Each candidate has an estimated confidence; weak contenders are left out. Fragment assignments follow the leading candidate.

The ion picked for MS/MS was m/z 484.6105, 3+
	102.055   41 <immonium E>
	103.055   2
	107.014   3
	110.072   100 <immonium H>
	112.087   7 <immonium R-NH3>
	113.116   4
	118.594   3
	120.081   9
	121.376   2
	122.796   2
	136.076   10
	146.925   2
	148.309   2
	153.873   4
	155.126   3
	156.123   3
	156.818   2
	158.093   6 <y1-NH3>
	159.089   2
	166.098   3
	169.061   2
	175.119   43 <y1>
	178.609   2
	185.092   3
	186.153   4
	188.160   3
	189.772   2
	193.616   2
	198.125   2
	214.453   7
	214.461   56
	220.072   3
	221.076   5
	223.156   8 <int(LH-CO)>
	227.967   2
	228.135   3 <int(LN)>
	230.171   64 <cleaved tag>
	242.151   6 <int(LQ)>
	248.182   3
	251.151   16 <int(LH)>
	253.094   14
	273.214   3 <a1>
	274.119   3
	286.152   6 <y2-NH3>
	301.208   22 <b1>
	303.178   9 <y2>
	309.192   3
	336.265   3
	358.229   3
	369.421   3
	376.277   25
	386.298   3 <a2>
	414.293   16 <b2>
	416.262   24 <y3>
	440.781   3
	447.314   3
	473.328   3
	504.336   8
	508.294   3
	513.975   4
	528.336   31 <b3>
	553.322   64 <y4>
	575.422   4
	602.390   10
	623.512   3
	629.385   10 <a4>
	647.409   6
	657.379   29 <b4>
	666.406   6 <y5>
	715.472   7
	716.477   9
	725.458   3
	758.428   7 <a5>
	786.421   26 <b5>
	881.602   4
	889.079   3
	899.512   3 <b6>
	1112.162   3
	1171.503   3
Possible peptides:
1. (tmt)-ALNEELHLQR (high, 99%)
Mods: a TMT 6/10/11-plex tag on the N-terminus
Monoisotopic mass: 1450.8095 Da
Share of listed intensity explained: 66%
Bond coverage: 9 of 9
Source protein: A-kinase anchor protein 9 (AKAP9, Q99996)
Taxon: Homo sapiens

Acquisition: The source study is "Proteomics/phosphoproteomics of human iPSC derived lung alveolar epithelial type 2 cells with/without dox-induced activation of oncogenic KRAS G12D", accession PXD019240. The material is from Homo sapiens. Sample details: strain: iPSC line with NKX2-1 GFP and SFTPC tdTomato reporters; material: iPSC-derived alveolar epithelial type 2 cells; genotype: doxycycline-inducible KRAS G12D in AAVS1; extract: whole proteome; tmt mix: doxycycline vs vehicle. Cleavage enzyme: trypsin. Spectra were acquired on Q Exactive HF-X. Fragments with a clear isotope pattern were recalculated as singly charged ions.